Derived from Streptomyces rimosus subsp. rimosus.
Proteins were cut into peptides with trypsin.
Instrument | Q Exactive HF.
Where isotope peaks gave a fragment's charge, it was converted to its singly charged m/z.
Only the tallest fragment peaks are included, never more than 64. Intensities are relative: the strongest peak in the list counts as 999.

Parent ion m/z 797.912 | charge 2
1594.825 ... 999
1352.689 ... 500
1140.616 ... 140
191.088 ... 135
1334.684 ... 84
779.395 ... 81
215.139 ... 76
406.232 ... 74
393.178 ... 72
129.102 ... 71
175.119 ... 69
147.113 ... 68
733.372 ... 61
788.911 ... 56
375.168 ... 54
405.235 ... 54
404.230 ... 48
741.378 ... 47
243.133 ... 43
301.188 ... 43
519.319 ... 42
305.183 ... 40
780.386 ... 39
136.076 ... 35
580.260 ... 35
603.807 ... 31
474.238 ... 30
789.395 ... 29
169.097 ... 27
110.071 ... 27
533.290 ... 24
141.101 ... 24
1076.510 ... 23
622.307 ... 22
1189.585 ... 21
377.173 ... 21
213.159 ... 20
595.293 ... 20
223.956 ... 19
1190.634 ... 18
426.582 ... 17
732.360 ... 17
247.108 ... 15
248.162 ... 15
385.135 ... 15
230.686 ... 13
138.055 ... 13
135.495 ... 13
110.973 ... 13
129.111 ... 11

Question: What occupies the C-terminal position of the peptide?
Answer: Lysine, written K.

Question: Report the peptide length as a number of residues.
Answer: A total of 15 residues.

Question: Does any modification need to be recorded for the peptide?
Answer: The answer is no.

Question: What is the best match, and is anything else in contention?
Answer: LEPDGDRGHVLTGTK (0.99)

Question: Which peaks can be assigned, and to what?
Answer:
m/z 110.071: immonium H
m/z 129.102: y1-H2O
m/z 147.113: y1
m/z 215.139: a2
m/z 243.133: b2
m/z 248.162: y2
m/z 305.183: y3
m/z 385.135: PDGD internal
m/z 406.232: y4
m/z 519.319: y5
m/z 533.290: y10-H2O^2
m/z 595.293: b11^2
m/z 732.360: y14-H2O^2
m/z 741.378: y14^2
m/z 788.911: p-H2O^2
m/z 789.395: p-NH3^2
m/z 1076.510: b10
m/z 1140.616: y11
m/z 1189.585: b11
m/z 1334.684: y13-H2O
m/z 1352.689: y13
m/z 1594.825: p

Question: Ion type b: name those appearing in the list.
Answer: b2, b10 and b11.